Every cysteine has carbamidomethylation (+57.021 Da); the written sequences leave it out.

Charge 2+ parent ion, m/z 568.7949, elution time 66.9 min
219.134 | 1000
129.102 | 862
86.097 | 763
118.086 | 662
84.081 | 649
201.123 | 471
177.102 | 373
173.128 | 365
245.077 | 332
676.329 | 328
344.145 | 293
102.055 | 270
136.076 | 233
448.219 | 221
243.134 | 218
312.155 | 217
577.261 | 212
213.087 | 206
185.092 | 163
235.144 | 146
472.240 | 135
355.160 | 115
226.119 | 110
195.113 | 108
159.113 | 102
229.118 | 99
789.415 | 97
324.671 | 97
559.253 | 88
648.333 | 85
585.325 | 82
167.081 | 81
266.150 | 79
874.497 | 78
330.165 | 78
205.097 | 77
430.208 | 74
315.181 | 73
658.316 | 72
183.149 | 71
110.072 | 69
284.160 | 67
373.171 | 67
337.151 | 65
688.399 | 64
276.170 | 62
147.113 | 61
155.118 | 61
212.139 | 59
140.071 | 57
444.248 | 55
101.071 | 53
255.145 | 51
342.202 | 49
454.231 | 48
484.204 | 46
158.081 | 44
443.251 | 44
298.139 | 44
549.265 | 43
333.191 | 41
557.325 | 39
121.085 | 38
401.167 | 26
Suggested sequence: GFKDEVLETV (99%)
PTMs: none
Calculated mass: 1135.5761 Da
Precursor error: -0.8 ppm
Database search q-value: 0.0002
Peptide ends: one end was not made by the enzyme
Residues whose order the peaks leave open: G1-F2
Ion assignments:
219.134 | 1000 "y2"
129.102 | 862 "?"
86.097 | 763 "imm(L/I)"
118.086 | 662 "y1"
84.081 | 649 "imm(K-NH3)"
201.123 | 471 "y2-H2O"
177.102 | 373 "a2"
173.128 | 365 "?"
245.077 | 332 "internal-DE"
676.329 | 328 "b6"
344.145 | 293 "internal-DEV"
102.055 | 270 "imm(E)"
136.076 | 233 "?"
448.219 | 221 "b4"
243.134 | 218 "internal-LE"
312.155 | 217 "?"
577.261 | 212 "b5"
213.087 | 206 "?"
185.092 | 163 "?"
235.144 | 146 "?"
472.240 | 135 "internal-KDEV"
355.160 | 115 "internal-KDE-H2O"
226.119 | 110 "?"
195.113 | 108 "?"
159.113 | 102 "?"
229.118 | 99 "internal-EV"
789.415 | 97 "b7"
324.671 | 97 "?"
559.253 | 88 "b5-H2O"
648.333 | 85 "a6"
585.325 | 82 "?"
167.081 | 81 "?"
266.150 | 79 "?"
874.497 | 78 "?"
330.165 | 78 "y3-H2O"
205.097 | 77 "b2"
430.208 | 74 "b4-H2O"
315.181 | 73 "b3-H2O"
658.316 | 72 "b6-H2O"
183.149 | 71 "?"
110.072 | 69 "?"
284.160 | 67 "?"
373.171 | 67 "internal-KDE"
337.151 | 65 "?"
688.399 | 64 "?"
276.170 | 62 "internal-FK"
147.113 | 61 "?"
155.118 | 61 "?"
212.139 | 59 "?"
140.071 | 57 "?"
444.248 | 55 "?"
101.071 | 53 "?"
255.145 | 51 "?"
342.202 | 49 "internal-EVL"
454.231 | 48 "?"
484.204 | 46 "?"
158.081 | 44 "?"
443.251 | 44 "y4-H2O"
298.139 | 44 "?"
549.265 | 43 "a5"
333.191 | 41 "b3"
557.325 | 39 "?"
121.085 | 38 "?"
401.167 | 26 "?"

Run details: Organism(s): Saccharomyces cerevisiae. Conditions of this sample: medium: YPD. The enzyme used for digestion was trypsin. MS instrument: Q Exactive HF.